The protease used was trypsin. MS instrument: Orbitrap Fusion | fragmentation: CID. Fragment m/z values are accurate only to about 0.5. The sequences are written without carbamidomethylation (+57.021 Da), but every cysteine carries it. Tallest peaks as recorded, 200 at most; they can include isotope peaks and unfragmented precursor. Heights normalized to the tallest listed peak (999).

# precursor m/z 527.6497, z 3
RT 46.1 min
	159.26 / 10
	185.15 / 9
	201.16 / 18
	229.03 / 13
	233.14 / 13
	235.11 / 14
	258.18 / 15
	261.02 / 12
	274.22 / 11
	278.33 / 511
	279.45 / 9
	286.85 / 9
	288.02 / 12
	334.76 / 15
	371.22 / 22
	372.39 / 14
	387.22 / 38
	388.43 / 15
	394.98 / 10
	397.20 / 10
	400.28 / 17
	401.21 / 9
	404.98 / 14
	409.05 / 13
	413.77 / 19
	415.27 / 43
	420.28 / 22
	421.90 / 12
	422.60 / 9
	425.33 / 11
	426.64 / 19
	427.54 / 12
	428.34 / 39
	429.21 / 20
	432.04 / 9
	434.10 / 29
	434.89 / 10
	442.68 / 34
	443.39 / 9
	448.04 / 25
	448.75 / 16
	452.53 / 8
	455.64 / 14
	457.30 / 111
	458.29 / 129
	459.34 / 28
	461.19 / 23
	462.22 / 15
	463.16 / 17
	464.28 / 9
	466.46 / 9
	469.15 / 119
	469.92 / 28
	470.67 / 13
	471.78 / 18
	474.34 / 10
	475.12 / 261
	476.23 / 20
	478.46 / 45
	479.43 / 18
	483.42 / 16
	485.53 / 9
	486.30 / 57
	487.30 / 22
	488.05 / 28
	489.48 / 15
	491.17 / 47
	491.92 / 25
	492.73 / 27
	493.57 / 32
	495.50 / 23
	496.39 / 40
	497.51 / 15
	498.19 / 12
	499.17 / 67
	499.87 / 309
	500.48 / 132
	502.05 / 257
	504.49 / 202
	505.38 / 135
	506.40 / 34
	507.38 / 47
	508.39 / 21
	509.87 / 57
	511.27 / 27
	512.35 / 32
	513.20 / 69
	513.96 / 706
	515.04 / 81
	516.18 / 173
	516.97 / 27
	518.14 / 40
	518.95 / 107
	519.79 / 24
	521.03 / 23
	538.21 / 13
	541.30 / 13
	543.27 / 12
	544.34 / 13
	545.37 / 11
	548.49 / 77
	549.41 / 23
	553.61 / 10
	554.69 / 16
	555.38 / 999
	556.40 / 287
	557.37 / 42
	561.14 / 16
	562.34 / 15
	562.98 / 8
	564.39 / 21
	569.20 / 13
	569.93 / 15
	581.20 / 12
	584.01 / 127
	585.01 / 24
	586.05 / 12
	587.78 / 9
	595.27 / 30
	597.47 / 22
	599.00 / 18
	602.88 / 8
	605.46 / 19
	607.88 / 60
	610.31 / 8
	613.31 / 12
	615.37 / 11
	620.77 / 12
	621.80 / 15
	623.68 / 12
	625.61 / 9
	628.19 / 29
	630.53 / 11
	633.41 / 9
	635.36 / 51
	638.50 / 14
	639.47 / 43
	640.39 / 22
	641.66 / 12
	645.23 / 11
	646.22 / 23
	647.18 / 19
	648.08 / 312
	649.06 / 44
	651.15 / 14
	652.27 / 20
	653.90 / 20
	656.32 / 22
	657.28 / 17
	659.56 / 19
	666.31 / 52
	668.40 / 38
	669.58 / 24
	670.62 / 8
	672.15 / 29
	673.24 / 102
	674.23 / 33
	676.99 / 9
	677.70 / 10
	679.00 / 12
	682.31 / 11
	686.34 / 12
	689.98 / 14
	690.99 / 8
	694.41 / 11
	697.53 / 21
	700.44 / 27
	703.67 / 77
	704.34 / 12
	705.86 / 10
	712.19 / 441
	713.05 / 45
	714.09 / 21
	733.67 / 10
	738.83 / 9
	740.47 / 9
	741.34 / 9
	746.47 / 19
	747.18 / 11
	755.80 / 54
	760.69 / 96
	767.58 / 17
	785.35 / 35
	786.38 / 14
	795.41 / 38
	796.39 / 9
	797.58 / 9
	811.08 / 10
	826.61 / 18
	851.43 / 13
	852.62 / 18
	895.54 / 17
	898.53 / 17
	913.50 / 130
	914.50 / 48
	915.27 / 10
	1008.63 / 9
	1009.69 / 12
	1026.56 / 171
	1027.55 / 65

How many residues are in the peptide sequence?
Residue count: 15.

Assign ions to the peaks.
458.29 → y4+
555.38 → y5+
278.33 → y5++
668.40 → y6+
584.01 → y11++
648.08 → y12++
712.19 → y13++
475.12 → y13+++
415.27 → b4+
486.30 → b5+
656.32 → b7+
785.35 → b8+
913.50 → b9+
457.30 → b9++
1026.56 → b10+
513.96 → b10++
469.15 → b5-NH3+ or y13-H2O+++
459.34 → y4+ M+1
487.30 → b5+ M+1
556.40 → y5+ M+1
786.38 → b8+ M+1
914.50 → b9+ M+1
1027.55 → b10+ M+1

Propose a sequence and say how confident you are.
ASQQAGLEKIPAIVR (85%); else ASQQAGLEKIPALVR (15%)